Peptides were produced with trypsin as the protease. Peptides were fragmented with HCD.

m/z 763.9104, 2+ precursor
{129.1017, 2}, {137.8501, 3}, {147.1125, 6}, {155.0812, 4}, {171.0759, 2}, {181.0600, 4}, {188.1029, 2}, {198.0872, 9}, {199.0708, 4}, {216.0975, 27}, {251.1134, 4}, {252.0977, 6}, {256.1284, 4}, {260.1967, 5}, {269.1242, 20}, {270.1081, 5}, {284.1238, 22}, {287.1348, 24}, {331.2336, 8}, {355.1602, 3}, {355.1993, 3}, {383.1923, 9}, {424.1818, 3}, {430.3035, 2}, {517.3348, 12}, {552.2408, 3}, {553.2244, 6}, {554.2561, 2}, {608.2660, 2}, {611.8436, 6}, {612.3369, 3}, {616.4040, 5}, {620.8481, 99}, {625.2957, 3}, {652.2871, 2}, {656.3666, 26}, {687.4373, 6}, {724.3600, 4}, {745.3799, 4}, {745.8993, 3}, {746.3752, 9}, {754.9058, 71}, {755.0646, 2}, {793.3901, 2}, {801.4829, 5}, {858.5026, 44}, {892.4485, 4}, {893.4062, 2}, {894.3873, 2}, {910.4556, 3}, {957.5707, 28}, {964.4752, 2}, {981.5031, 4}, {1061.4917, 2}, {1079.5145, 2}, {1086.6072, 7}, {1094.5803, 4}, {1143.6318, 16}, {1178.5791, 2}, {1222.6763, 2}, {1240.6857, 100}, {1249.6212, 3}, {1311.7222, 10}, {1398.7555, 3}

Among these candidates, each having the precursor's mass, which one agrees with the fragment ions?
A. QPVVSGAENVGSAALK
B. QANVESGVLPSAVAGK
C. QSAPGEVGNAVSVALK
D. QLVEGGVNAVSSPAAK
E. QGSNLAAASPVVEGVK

C, which is QSAPGEVGNAVSVALK.

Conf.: 0.99
Ion assignments:
| m/z | ion |
|---|---|
| 147.1125 | y1 |
| 260.1967 | y2 |
| 331.2336 | y3 |
| 430.3035 | y4 |
| 517.3348 | y5 |
| 616.4040 | y6 |
| 687.4373 | y7 |
| 801.4829 | y8 |
| 858.5026 | y9 |
| 957.5707 | y10 |
| 1086.6072 | y11 |
| 1143.6318 | y12 |
| 1240.6857 | y13 |
| 620.8481 | y13++ |
| 1311.7222 | y14 |
| 656.3666 | y14++ |
| 1398.7555 | y15 |
| 216.0975 | b2 |
| 287.1348 | b3 |
| 129.1017 | y1-H2O |
| 1222.6763 | y13-H2O |
| 611.8436 | y13-H2O++ |
| 612.3369 | y13-NH3++ |
| 198.0872 | b2-H2O |
| 199.0708 | b2-NH3 |
| 269.1242 | b3-H2O |
| 270.1081 | b3-NH3 |
| 424.1818 | b5-NH3 |
| 552.2408 | b6-H2O |
| 553.2244 | b6-NH3 |
| 652.2871 | b7-NH3 |
| 893.4062 | b10-H2O |
| 894.3873 | b10-NH3 |
| 1079.5145 | b12-H2O |
| 1178.5791 | b13-H2O |
| 1249.6212 | b14-H2O |
| 188.1029 | a2 |
| 754.9058 | precursor-H2O++ |
| 155.0812 | int(PG) |
| 256.1284 | int(SAP) |
| 284.1238 | int(PGE) |
| 355.1602 | int(APGE) |
| 383.1923 | int(PGEV) |
| 554.2561 | int(PGEVGN) |